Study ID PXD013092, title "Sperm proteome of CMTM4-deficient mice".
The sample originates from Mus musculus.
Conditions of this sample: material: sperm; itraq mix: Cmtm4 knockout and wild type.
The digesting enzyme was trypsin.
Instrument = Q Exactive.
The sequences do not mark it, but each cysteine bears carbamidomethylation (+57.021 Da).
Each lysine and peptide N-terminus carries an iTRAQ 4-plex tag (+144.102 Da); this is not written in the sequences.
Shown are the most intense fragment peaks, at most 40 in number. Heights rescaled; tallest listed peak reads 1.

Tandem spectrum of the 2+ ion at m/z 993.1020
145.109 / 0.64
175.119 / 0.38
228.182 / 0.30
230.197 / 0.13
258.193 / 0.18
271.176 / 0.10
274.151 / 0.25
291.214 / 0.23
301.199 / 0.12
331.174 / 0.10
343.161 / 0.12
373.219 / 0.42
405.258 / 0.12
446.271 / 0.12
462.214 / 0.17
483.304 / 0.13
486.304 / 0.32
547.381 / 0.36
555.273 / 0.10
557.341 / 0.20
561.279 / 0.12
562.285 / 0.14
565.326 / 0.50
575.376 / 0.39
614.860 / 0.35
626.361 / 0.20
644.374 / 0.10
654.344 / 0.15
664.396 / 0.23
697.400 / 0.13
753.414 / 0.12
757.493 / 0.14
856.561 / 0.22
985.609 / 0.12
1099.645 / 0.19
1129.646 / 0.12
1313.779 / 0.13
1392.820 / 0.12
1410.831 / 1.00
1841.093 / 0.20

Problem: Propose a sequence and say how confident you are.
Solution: ASKPTLNEVVIVSAIR, probability 0.99

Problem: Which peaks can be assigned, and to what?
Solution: 145.109 is tag ion, 175.119 is y1, 271.176 is y2-NH3, 343.161 is int(NEV), 446.271 is y4, 547.381 is a3, 555.273 is int(PTLNE), 565.326 is b8 2+, 575.376 is b3, 614.860 is b9 2+, 654.344 is int(PTLNEV), 664.396 is b10 2+, 697.400 is y13-NH3 2+, 757.493 is y7, 856.561 is y8, 985.609 is y9, 1099.645 is y10, 1129.646 is b8, 1313.779 is y12, 1392.820 is y13-H2O, 1410.831 is y13

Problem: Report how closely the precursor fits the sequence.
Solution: Calculation gives m/z 993.1035, hence an error of -1.5 ppm.